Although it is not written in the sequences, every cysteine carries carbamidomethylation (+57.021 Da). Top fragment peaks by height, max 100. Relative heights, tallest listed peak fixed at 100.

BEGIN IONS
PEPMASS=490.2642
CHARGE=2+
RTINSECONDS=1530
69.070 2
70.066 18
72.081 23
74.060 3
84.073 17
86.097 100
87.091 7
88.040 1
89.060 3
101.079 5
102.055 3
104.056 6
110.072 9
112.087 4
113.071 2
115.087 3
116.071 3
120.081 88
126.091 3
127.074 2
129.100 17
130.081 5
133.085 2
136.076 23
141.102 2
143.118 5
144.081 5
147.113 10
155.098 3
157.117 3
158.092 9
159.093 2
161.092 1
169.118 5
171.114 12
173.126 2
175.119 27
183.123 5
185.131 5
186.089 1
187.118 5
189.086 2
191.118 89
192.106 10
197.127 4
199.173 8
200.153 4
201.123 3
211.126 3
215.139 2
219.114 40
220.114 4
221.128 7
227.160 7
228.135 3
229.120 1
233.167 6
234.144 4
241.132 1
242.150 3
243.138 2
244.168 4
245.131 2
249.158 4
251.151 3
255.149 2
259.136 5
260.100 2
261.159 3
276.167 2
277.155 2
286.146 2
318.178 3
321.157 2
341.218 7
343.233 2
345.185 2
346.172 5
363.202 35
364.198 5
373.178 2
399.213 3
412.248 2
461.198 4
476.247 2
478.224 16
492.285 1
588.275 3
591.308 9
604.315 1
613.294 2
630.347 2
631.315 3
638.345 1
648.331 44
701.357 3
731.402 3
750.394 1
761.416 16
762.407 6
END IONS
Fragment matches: 175.12: y1 +R, 276.17: y2 +T, 363.20: y3 +S, 478.22: y4 +D, 591.31: y5 +I, 648.33: y6 +G, 761.42: y7 +L, 219.11: b2 +AF, 158.09: y1-NH3, 259.14: y2-NH3, 345.19: y3-H2O, 346.17: y3-NH3, 461.20: y4-NH3, 631.32: y6-NH3, 191.12: a2, 143.12: LG-CO internal, 161.09: ST-CO internal, 171.11: LG internal, 189.09: ST internal, 201.12: ID-CO internal, 229.12: ID internal, 233.17: FL-CO internal, 261.16: FL internal, 74.06: immonium T, 86.10: immonium L/I, 88.04: immonium D, 112.09: immonium R-NH3, 120.08: immonium F, 159.09: y1-NH3+i
First choice: AFLGIDSTR - 0.99
Chemical formula: C43H70N12O14 | Calculated monoisotopic mass: 978.5134 Da | Explained intensity: 62% | Cleavages seen: 7 of 8 | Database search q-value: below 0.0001 | Protein match: Retinal-specific phospholipid-transporting ATPase ABCA4 (Abca4, O35600) | Location: 347-355

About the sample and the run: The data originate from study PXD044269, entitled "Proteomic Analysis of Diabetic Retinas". Sample organism: Mus musculus. Sample conditions: strain: C57BL/6J; material: retina; extract: global proteome (no glycan enrichment). Protease used: trypsin. Spectra were acquired on LTQ Orbitrap Velos.